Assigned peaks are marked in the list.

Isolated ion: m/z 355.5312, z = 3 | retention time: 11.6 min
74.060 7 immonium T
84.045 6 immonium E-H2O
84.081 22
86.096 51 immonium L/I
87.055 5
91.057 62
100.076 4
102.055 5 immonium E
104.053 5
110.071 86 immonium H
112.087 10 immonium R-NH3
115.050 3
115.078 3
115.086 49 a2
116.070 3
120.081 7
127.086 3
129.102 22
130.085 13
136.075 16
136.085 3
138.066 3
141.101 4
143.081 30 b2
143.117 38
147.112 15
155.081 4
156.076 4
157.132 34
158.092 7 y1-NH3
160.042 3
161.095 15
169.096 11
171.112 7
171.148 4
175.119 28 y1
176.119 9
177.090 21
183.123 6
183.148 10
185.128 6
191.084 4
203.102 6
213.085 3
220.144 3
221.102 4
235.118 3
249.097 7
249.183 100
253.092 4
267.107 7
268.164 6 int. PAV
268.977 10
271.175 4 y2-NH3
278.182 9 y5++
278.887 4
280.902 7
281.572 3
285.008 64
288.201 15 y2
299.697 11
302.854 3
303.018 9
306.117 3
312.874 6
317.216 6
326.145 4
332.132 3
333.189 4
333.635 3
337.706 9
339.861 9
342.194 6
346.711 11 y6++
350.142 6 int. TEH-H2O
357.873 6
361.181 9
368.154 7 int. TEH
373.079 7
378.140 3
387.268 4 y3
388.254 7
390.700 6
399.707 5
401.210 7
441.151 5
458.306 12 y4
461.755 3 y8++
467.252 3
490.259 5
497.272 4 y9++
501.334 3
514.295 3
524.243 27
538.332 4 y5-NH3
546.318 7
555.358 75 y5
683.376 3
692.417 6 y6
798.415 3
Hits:
- AATEHPAVLR, very high
Modifications: none
Chemical formula: C46H77N15O14
Monoisotopic mass: 1063.5774 Da
Precursor error: -5.3 ppm
Intensity explained: 36%
Bond coverage: 8 of 9
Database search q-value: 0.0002
Measured neutral mass: 1063.572 Da
Stretches of unproven order: T3-E4

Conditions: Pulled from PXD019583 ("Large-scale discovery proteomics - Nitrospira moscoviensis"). The sample under study is from Nitrospira moscoviensis. Conditions of this sample: run type: fraction series; strain: M-1; genome: NZ_CP011801.1; material: cells; medium: NOB mineral salts medium with nitrite; setting: membrane bioreactor, steady state; extract: soluble protein fraction, high pH reversed-phase fractionated; fraction: high pH fraction 2. The digest was prepared with trypsin. The mass spectrometer was Q Exactive.